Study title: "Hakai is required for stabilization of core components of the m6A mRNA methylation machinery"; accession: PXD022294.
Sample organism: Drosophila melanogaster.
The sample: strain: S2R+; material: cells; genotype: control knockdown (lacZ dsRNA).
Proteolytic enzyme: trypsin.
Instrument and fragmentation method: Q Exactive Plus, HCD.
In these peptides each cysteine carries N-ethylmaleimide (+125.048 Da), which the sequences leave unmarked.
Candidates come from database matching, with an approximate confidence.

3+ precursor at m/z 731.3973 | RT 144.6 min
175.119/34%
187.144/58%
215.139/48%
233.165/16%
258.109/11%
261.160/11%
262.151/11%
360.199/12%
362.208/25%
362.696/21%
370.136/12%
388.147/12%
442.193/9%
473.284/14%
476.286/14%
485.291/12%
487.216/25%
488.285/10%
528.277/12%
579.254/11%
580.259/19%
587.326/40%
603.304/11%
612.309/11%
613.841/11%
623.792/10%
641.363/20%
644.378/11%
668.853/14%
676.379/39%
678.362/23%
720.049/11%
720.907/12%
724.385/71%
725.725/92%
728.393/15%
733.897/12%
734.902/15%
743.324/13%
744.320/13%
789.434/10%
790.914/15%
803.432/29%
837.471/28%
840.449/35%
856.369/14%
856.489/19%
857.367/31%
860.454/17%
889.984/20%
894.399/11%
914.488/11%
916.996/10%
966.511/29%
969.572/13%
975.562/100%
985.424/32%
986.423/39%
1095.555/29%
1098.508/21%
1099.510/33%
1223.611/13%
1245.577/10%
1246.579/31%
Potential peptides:
1. LREEISKLQEEIHNLGQR, 99%
Explained intensity: 44%
Bonds covered: 13 of 17
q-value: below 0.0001
Source protein: Protein lava lamp (lva, Q8MSS1)
Protein's organism: Drosophila melanogaster
Precursor neutral mass: 2191.170 Da
Stretches of unproven order: L1-E4, G16-Q17
Explained peaks:
  175.119 y1
  360.199 y3
  473.284 y4
  587.326 y5
  724.385 y6
  362.696 y6++
  837.471 y7
  966.511 y8
  1095.555 y9
  1223.611 y10
  612.309 y10++
  668.853 y11++
  528.277 b4
  641.363 b5
  728.393 b6
  856.489 b7
  969.572 b8
  485.291 b8++
  613.841 b10++
  678.362 b11++
  734.902 b12++
  803.432 b13++
  860.454 b14++
  916.996 b15++
  603.304 y10-H2O++
  476.286 b8-H2O++
  725.725 p-NH3+++
  258.109 int QE